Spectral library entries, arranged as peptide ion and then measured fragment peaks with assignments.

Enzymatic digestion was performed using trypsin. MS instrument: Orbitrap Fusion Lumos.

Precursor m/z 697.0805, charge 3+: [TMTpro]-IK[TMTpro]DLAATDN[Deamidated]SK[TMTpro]
1231.6541 | 999
1237.6698 | 469
451.3198 | 440 <y1>
1235.6575 | 402
538.3508 | 332 <y2>
483.3172 | 293 <b3++>
966.0565 | 284
965.5422 | 225
436.2547 | 211
305.2134 | 196 <intact tag>
230.1700 | 189
957.5421 | 189
715.3483 | 189
678.4460 | 187
653.3771 | 184 <y3>
714.3470 | 175
942.4734 | 171
964.5525 | 153
226.8296 | 149
1214.6245 | 143
680.3936 | 140
575.3754 | 139 <b5++>
226.8135 | 138
688.3865 | 135
718.9332 | 132 <b8++>
776.4477 | 128 <b9++>
452.2823 | 124
1160.6024 | 120
829.3874 | 116
233.1801 | 111
610.8952 | 106 <b6++>
956.5354 | 102
418.2980 | 99 <b1>
539.8597 | 95 <b4++>
828.3877 | 82
869.4517 | 80 <y5>
1088.5806 | 79
1163.6243 | 79
794.4762 | 77
583.3030 | 70
564.4075 | 69
565.3667 | 69
1124.6062 | 69 <y8>
836.4728 | 64 <y10++>
768.4089 | 60 <y4>
793.4747 | 59
800.3957 | 48
1766.9503 | 46
599.3169 | 44
1026.0696 | 43
1778.9803 | 42
388.2886 | 42
1392.7615 | 42
745.2333 | 42
525.8640 | 41
425.8033 | 41 <b2++>
420.2446 | 38
796.4022 | 37
808.5172 | 36
1772.9865 | 36
893.0000 | 33
1080.6290 | 32
1780.9725 | 31
320.4122 | 30
Estimated probability: 99%